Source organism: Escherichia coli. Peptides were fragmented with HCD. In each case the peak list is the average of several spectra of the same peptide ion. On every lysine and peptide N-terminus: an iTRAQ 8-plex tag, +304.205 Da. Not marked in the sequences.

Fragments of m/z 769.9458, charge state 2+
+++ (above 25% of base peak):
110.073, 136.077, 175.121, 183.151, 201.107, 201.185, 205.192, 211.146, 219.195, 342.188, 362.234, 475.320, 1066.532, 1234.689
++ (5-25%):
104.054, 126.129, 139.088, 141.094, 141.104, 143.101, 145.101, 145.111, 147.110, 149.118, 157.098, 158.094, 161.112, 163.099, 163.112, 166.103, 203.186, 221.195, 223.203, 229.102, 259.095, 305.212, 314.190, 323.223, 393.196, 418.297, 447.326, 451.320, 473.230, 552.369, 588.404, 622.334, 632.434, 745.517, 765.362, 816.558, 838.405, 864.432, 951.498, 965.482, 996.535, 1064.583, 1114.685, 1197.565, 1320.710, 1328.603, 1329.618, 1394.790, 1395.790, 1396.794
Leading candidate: GLLLSENGYLR (0.99)
Chemical formula: C62[13C]7H115N18[15N]O20
Share of listed intensity explained: 25%
Backbone bonds with an ion: 6 of 10
Residues the ladder does not order: S5-E6, N7-L10
Annotated peaks:
136.08 imm. Y
158.09 y1-NH3
175.12 y1
305.21 cleaved tag
362.23 b1
447.33 a2
475.32 b2
588.40 b3
622.33 y5
838.41 y7
951.50 y8
1064.58 y9
1234.69 b9-NH3